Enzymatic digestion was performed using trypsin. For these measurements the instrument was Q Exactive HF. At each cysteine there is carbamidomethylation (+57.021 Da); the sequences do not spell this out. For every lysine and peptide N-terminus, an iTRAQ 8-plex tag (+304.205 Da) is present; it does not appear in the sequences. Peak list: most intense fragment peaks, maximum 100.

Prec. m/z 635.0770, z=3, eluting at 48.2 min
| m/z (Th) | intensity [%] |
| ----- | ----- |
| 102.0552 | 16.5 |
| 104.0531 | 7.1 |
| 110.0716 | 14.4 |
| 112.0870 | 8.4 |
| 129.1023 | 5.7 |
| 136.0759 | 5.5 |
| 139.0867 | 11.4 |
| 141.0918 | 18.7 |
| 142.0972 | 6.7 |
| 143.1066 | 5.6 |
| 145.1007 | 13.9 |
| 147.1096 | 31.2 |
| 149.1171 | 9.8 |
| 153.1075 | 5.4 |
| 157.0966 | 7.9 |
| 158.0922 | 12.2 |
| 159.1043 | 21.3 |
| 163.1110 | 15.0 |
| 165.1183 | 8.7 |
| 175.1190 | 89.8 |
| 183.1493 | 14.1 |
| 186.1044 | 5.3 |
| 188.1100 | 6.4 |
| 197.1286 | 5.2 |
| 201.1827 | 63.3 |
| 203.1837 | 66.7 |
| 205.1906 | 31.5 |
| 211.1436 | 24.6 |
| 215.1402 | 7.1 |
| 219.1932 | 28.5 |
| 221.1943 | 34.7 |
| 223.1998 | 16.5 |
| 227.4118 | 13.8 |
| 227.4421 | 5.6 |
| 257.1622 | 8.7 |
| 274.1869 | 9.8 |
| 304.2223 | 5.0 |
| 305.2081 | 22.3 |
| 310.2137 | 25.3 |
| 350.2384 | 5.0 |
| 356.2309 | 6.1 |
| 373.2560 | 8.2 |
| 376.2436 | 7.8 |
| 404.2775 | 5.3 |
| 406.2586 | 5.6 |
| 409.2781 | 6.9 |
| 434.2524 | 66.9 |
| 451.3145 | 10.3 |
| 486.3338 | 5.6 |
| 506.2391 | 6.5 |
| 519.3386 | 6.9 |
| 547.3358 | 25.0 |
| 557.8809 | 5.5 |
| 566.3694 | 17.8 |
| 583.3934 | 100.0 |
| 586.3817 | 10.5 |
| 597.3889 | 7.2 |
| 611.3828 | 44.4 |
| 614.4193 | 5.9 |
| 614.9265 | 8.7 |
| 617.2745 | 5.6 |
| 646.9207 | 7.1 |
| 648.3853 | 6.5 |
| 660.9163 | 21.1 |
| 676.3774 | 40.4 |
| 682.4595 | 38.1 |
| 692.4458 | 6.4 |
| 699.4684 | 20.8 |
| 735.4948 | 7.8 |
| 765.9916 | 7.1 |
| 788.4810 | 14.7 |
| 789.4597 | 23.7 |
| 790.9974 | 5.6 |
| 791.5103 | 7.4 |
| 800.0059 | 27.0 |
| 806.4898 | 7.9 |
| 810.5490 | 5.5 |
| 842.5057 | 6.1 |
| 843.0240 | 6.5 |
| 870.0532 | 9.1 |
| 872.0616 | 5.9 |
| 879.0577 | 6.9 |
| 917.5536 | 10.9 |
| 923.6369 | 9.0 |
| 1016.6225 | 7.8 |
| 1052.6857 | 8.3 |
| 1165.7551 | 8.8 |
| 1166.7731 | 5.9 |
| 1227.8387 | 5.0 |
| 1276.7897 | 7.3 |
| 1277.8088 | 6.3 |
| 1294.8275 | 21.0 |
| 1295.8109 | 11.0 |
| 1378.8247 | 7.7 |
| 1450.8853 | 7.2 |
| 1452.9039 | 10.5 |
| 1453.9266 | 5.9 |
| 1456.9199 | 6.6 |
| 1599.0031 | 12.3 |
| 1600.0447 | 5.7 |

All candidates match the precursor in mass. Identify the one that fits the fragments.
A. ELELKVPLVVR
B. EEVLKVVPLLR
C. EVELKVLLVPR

A: ELELKVPLVVR.

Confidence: very strong
Fragment assignments: imm(E) = 102.0552; imm(R-NH3) = 112.0870; y1-NH3 = 158.0922; y1 = 175.1190; y2-NH3 = 257.1622; y2 = 274.1869; intact tag = 305.2081; y3-NH3 = 356.2309; y3 = 373.2560; a1 = 406.2586; int. VPLV = 409.2781; b1 = 434.2524; y4 = 486.3338; a2 = 519.3386; b2 = 547.3358; y7(2+) = 557.8809; y5-NH3 = 566.3694; y5 = 583.3934; b5(2+) = 611.3828; y8(2+) = 614.4193; y8(2+)+i = 614.9265; a3 = 648.3853; b6(2+) = 660.9163; b3 = 676.3774; y6 = 682.4595; y10(2+) = 735.4948; b8(2+) = 765.9916; b4 = 789.4597; y8 = 1227.8387